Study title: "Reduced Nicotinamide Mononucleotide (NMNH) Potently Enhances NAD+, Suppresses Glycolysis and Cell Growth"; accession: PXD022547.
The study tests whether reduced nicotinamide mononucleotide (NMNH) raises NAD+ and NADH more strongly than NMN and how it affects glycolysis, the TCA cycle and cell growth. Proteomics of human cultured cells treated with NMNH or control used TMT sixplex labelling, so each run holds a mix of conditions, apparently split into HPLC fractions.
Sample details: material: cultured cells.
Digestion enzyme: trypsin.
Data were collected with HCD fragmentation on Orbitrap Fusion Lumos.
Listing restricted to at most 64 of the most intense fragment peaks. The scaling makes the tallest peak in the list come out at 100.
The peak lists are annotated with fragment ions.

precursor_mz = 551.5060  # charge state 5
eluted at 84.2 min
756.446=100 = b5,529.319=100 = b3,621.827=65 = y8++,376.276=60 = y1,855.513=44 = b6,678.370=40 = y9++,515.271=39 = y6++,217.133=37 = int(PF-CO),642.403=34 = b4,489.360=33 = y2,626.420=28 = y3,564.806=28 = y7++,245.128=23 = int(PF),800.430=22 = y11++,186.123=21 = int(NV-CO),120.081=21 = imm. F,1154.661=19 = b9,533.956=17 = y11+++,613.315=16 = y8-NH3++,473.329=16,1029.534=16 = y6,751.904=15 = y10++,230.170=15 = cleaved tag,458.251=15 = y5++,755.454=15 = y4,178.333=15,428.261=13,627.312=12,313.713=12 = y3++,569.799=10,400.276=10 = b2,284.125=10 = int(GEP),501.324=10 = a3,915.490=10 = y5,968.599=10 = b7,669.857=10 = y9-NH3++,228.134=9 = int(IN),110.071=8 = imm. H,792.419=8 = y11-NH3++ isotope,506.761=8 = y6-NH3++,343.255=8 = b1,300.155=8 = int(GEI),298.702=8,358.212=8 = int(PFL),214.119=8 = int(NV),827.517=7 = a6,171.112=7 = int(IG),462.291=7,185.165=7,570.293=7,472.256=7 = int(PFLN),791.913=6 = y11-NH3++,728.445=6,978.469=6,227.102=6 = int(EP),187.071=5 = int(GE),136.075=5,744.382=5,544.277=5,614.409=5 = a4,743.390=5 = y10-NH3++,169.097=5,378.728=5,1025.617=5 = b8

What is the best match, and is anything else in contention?
[TMT6plex]-LGEINVIGEPFLNVNC[Carbamidomethyl]EHIK[TMT6plex] [near certain]

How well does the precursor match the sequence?
The deviation from the calculated m/z of 551.5070 is -1.9 ppm.